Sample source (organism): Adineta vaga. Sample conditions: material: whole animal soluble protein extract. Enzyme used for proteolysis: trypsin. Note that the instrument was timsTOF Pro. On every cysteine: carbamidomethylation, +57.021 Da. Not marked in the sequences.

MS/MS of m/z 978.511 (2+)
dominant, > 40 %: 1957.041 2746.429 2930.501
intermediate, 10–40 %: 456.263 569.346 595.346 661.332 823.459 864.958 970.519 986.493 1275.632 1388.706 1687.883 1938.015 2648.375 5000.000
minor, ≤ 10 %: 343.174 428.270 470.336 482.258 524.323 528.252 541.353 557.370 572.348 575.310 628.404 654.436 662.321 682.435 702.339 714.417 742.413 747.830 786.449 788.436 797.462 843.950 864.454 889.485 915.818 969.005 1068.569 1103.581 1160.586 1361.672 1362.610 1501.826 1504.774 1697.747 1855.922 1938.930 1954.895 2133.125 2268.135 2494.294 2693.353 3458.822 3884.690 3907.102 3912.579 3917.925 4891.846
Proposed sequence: VEPVGLDLFPIDPYEPR
Confidence: probable
Modifications: none
Elemental formula: C92H138N20O27
Explained intensity: 16%
Precursor neutral mass: 1955.007 Da
Stretches of unproven order: V1-E2, P3-G5, D7-L8, P10-D12, P13-R17
Matched peaks: 482.258: b5, 595.346: b6, 661.332: y5, 823.459: b8, 864.454: y15^2, 864.958: y15^2+i, 970.519: b9, 986.493: y8, 1361.672: y11
Probably mixed in: LGVWILDGDVTCASPLLK, 2+, precursor 979.02. Ions: 456.263: b4, 470.336: y4, 569.346: b5, 628.404: y6, 788.436: y7, 889.485: y8, 1068.569: b10, 1103.581: y10, 1275.632: y12, 1388.706: y13